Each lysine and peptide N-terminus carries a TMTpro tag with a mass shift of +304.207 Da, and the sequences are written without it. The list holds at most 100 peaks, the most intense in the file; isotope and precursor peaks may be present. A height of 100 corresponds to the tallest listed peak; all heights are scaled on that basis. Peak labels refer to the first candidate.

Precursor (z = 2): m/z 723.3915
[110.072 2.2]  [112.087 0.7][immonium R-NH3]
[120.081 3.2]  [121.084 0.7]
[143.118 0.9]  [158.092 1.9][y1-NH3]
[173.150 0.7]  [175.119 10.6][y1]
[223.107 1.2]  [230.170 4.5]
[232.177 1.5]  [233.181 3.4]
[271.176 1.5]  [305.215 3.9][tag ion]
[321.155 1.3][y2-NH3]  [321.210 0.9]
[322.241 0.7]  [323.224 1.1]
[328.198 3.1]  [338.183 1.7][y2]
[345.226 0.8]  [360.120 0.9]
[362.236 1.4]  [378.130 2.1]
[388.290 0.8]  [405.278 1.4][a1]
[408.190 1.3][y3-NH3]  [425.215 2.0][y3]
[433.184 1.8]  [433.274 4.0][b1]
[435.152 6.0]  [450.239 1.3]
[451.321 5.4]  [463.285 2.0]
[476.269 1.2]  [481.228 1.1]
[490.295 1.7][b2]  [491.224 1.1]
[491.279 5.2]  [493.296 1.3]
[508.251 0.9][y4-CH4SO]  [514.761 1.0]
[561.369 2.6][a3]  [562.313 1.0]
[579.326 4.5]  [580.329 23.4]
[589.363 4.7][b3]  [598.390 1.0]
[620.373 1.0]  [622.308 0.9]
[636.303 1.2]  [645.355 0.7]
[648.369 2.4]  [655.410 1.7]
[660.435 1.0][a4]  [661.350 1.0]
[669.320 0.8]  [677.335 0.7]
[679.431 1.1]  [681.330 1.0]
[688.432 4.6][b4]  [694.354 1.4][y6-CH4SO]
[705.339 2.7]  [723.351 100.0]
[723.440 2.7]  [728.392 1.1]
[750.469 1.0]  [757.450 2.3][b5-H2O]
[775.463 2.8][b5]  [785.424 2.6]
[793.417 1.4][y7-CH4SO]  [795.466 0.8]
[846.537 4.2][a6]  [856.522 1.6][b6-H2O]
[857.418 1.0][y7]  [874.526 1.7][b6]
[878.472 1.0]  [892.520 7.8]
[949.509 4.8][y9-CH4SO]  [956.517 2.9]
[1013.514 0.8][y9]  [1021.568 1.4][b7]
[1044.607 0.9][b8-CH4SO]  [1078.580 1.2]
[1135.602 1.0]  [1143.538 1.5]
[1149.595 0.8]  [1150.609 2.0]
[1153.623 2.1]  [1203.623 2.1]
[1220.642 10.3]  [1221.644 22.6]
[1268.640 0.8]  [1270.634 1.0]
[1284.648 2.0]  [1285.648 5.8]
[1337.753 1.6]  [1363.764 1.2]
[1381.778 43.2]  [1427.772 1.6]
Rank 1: QGVVSVM[+15.9949]SYR - 99%
Molecular formula: C56[13C]7H105N15[15N]2O19S; Precursor error: +1.1 ppm; Share of listed intensity explained: 17%; Source protein: Complement C5 (C5, P06684); Protein positions: 1055-1064; Observed mass: 1444.768 Da; Residues the ladder does not order: none

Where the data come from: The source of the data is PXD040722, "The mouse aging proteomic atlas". Taxon: Mus musculus. Sample conditions: strain: C57BL/6J; genotype: wild type; mixed in run: ages 6, 15, 24 and 30 months. Digestion was done with trypsin. Data acquired on Orbitrap Fusion Lumos.